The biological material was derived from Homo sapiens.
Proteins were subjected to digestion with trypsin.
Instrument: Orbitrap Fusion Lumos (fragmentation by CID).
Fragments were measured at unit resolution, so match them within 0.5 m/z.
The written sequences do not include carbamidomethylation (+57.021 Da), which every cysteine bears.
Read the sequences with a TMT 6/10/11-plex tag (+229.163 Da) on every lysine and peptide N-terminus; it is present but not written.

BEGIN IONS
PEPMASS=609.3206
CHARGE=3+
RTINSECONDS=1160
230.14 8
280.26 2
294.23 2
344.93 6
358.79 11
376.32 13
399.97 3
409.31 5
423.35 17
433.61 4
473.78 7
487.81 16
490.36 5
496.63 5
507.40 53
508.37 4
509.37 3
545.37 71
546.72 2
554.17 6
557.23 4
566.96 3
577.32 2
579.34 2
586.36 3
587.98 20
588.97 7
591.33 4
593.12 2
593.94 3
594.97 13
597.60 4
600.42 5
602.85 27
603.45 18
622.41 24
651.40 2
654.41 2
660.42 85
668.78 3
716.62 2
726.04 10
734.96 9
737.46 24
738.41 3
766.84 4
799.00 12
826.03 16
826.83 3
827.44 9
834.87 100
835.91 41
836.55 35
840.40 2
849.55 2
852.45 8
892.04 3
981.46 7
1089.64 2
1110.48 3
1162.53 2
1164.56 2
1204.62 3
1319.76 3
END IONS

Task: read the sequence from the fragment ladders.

Charge 3+ and m/z 609.3206 put the neutral mass of the precursor at 1824.940 Da.

We read the y series from the C-terminus, starting from water plus a proton (19.018):
y1 376.32: +357.30 = K(+229.16)
y2 507.40: +131.08 = M
y3 622.41: +115.01 = D
y4 737.46: +115.05 = D
y5 852.45: +114.99 = D
y6 981.46: +129.01 = E
y7 1110.48: +129.02 = E
Going from the last y ion to the whole peptide (MH+): 715.47 = possibly E + K(+229.16), after taking off the terminal +229.16

b ladder, read from the N-terminal end, beginning with a proton (1.007):
b2 716.62: +715.61 = possibly E + K(+229.16), after taking off the terminal +229.16
b? 1089.64: +373.02 = an unresolved gap
b? 1204.62: +114.98 = D
b? 1319.76: +115.14 = D
MH+ less water exceeds the last b ion by 488.18, corresponding to possibly K(+229.16) + M

That gives <715.61>EEDDDMK; these steps do not settle the rest.

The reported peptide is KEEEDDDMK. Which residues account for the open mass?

[TMT6plex]-K[TMT6plex]E weighs 715.463, for the gap of 715.61.
Its calculated mass is 1824.938 Da, and the precursor gives 1824.940.

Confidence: 0.99
Peak annotations:
376.32  y1 +K
507.40  y2 +M
622.41  y3 +D
737.46  y4 +D
852.45  y5 +D
981.46  y6 +E
1110.48  y7 +E
294.23  b1(2+) +K
716.62  b2 +E
358.79  b2(2+)
423.35  b3(2+) +E
487.81  b4(2+) +E
1089.64  b5 +D
545.37  b5(2+)
1204.62  b6 +D
602.85  b6(2+)
1319.76  b7 +D
660.42  b7(2+)
726.04  b8(2+) +M
490.36  y2-17
651.40  b7-18(2+)
508.37  y2 isotope
738.41  y4 isotope